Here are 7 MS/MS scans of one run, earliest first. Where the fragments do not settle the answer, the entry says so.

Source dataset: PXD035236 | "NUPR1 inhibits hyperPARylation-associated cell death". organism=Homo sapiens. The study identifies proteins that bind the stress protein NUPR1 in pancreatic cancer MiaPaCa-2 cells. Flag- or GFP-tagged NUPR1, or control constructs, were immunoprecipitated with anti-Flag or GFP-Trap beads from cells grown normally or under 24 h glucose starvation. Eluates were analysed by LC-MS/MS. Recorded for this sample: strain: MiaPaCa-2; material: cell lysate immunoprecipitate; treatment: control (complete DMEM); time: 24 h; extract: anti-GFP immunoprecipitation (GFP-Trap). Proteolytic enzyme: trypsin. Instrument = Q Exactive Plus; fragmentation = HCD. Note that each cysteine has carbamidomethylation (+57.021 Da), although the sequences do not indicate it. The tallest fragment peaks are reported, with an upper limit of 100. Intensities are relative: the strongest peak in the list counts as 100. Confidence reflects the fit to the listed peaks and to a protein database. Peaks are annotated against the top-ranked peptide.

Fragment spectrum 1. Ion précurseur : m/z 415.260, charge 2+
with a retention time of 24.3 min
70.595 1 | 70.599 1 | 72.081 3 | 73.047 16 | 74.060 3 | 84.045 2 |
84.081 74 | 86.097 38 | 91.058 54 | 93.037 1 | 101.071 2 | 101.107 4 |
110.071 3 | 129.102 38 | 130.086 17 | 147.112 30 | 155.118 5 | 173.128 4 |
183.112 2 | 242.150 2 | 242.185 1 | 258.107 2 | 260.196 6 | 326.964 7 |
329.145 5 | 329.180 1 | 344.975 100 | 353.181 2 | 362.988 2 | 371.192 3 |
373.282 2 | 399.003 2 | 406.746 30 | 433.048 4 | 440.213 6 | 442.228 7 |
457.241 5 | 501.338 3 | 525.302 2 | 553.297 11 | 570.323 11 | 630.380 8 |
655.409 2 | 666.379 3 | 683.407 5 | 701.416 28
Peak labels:
  147.112 y1 +K
  260.196 y2 +I
  373.282 y3 +L
  501.338 y4 +Q
  630.380 y5 +E
  701.416 y6 +A
  329.180 b3 +KAE
  457.241 b4 +Q
  570.323 b5 +L
  683.407 b6 +I
  129.102 y1-H2O
  130.086 y1-NH3
  242.185 y2-H2O
  183.112 b2-NH3
  440.213 b4-NH3
  553.297 b5-NH3
  666.379 b6-NH3
  101.107 a1
  655.409 a6
  406.746 p-NH3^2+
  329.145 AEQ internal
  353.181 EQL-H2O internal
  371.192 EQL internal
  442.228 AEQL internal
  84.045 immonium E-H2O
  84.081 immonium K-NH3
  86.097 immonium L/I
  101.071 immonium Q
Peptide: KAEQLIK [99%]
Calculated monoisotopic mass: 828.5069 Da
Matched intensity: 62%
Organism: Homo sapiens
Order not shown by the fragments: none

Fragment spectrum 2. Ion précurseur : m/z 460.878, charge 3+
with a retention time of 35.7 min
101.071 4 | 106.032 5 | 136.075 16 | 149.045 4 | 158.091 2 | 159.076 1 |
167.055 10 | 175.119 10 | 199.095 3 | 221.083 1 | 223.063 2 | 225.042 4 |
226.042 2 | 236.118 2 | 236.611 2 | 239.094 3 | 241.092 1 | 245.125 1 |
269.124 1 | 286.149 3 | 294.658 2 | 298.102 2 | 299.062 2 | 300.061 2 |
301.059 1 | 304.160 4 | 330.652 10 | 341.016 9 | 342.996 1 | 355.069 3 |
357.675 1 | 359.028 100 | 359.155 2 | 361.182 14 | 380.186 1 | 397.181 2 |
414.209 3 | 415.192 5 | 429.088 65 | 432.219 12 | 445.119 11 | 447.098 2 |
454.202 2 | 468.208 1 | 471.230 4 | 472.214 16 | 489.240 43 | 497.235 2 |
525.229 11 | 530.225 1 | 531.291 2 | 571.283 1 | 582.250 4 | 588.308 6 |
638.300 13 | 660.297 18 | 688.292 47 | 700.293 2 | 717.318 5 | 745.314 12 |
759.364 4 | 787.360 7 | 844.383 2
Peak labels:
  175.119 y1 +R
  304.160 y2 +E
  361.182 y3 +G
  489.240 y4 +Q
  245.125 y4^2+
  588.308 y5 +V
  294.658 y5^2+
  158.091 y1-NH3
  286.149 y2-H2O
  471.230 y4-H2O
  472.214 y4-NH3
  236.118 y4-H2O^2+
  236.611 y4-NH3^2+
  571.283 y5-NH3
  432.219 FVQG internal
  101.071 immonium Q
Peptide: DCQELFVQGER [75%]; another sequence or form [25%]

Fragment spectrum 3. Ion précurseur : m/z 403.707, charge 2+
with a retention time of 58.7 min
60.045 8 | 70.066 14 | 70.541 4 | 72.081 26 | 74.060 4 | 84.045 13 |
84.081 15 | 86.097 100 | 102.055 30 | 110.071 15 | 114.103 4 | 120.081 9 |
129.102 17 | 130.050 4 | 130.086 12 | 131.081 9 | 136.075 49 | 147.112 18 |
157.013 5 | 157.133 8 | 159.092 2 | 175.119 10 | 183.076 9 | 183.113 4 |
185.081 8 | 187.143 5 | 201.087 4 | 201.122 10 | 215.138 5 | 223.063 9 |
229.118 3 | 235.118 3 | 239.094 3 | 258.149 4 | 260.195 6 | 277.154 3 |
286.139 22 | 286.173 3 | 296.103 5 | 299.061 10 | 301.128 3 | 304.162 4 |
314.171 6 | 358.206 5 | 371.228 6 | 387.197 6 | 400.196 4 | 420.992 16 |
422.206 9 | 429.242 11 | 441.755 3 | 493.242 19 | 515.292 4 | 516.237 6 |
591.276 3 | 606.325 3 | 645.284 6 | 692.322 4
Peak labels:
  147.112 y1 +K
  493.242 y4 +QAM[Oxidation]
  606.325 y5 +L
  201.087 b2 +EA
  314.171 b3 +L
  129.102 y1-H2O
  130.086 y1-NH3
  429.242 y4-CH4SO
  183.076 b2-H2O
  102.055 a1
  286.173 a3
  84.045 immonium E-H2O
  84.081 immonium K-NH3
  86.097 immonium L/I
Peptide: EALQAM[Oxidation]K [80%]; another sequence or form [20%]

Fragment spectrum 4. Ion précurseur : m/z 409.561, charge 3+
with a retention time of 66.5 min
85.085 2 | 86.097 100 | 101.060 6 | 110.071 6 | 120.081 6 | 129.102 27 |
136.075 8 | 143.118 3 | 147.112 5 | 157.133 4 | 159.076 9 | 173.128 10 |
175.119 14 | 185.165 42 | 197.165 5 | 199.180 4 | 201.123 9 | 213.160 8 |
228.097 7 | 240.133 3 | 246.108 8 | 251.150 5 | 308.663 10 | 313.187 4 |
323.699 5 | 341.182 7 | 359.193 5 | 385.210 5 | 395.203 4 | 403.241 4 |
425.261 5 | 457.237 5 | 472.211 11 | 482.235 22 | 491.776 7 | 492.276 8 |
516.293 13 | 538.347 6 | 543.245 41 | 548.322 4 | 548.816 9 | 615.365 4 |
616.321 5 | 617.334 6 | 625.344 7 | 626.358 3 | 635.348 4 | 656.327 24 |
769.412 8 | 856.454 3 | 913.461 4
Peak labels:
  175.119 y1 +R
  472.211 y3 +CH
  543.245 y4 +A
  656.327 y5 +I
  769.412 y6 +L
  385.210 y6^2+
  856.454 y7 +S
  913.461 y8 +G
  457.237 y8^2+
  213.160 b2 +LV
  228.097 y3-NH3^2+
  185.165 a2
  159.076 TG internal
  173.128 VT-CO internal
  201.123 VT internal
  246.108 TGS internal
  359.193 TGSL internal
  86.097 immonium L/I
  110.071 immonium H
Peptide: LVTGSLIACHR [99%]
Calculated monoisotopic mass: 1225.6601 Da
Matched intensity: 60%
Organism: Homo sapiens
Order not shown by the fragments: L1-V2, C9-H10

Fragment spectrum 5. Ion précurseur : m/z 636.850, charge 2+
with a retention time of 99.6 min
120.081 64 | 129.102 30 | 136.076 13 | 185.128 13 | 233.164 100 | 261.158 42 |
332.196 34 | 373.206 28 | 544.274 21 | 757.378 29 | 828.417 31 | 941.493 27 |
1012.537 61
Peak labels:
  373.206 y3 +PEK
  544.274 y5 +GN
  757.378 y7 +NV
  828.417 y8 +A
  941.493 y9 +L
  1012.537 y10 +A
  261.158 b2 +FI
  332.196 b3 +A
  129.102 y1-H2O
  233.164 a2
  185.128 IA internal
  120.081 immonium F
Peptide: FIALANVGNPEK [99%]
Calculated monoisotopic mass: 1271.6874 Da
Matched intensity: 97%
Organism: Homo sapiens
Order not shown by the fragments: F1-I2, N6-V7, G8-N9, P10-K12

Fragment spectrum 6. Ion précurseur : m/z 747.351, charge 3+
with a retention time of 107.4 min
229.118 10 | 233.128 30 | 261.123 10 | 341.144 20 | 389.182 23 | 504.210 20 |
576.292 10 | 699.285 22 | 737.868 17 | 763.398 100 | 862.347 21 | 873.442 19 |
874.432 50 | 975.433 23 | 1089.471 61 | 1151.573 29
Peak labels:
  763.398 y6
  1151.573 y9 +PYQ
  576.292 y9^2+
  699.285 b6
  862.347 b7 +Y
  975.433 b8 +I
  1089.471 b9 +N
  873.442 y7-H2O
  874.432 y7-NH3
  341.144 b6-H2O^2+
  233.128 PY-CO internal
  261.123 PY internal
  389.182 PYQ internal
  504.210 PNEY internal
Peptide: NSCSLHYINPYQPNEYLK [90%]
Calculated monoisotopic mass: 2239.0368 Da
Matched intensity: 94%
Organism: Homo sapiens
Order not shown by the fragments: N1-H6, P10-Q12, P13-K18

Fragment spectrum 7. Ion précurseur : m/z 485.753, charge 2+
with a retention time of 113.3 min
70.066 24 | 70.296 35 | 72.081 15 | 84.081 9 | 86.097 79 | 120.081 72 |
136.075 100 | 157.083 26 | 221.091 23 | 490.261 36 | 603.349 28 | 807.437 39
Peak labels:
  490.261 y4
  603.349 y5 +I
  807.437 y7 +GF
  221.091 b2 +YG
  86.097 immonium L/I
  120.081 immonium F
  136.075 immonium Y
Peptide: YGFIDLSR [99%]
Calculated monoisotopic mass: 969.4920 Da
Matched intensity: 78%
Organism: Homo sapiens
Order not shown by the fragments: D5-R8